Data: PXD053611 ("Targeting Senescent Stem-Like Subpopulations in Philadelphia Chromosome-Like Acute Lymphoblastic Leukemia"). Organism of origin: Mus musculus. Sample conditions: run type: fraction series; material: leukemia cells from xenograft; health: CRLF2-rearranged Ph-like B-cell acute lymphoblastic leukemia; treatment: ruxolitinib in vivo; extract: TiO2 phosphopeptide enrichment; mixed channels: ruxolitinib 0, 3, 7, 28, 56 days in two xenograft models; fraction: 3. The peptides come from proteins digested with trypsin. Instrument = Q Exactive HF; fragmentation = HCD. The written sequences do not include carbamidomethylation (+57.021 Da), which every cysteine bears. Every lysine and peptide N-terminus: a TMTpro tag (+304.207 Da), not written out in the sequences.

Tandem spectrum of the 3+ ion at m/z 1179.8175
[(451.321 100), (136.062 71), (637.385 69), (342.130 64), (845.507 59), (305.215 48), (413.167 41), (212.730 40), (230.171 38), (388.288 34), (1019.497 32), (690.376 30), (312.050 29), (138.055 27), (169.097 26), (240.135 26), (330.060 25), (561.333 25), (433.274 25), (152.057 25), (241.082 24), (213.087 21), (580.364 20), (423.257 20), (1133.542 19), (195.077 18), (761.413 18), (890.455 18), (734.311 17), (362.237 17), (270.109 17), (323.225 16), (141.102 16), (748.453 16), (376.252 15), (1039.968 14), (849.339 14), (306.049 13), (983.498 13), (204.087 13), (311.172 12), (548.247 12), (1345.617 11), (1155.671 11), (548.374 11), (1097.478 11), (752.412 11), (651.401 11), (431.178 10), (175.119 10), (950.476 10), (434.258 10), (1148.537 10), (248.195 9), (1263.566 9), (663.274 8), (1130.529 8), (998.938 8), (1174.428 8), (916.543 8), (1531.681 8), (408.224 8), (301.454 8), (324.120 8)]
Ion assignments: y1 +K (451.32); y2 +E (580.36); y3 +G (637.39); y4 +D (752.41); b1 +G (362.24); b2 +A (433.27); b3 +Q (561.33); b4 +E (690.38); b5 +A (761.41); b6 +E (890.46); b7 +E (1019.50); b8 +N (1133.54); b10 +PD (1345.62); b12 +AD (1531.68); b16++ (1039.97); b17++ +D (1097.48); y6-H3PO4 (950.48); internal-DREF (548.25); tag ion (305.22)
Assignment: GAQEAEENPDADREFDDES[+79.9663]S[+79.9663]EDGEK, 99%
Mods: phosphorylation on S19 and phosphorylation on S20; Elemental formula: C125[13C]14H213N33[15N]4O66P2; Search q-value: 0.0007; Source protein: Nuclear speckle splicing regulatory protein 1 (Nsrp1, Q5NCR9); Location: 236-260; Protein's organism: Mus musculus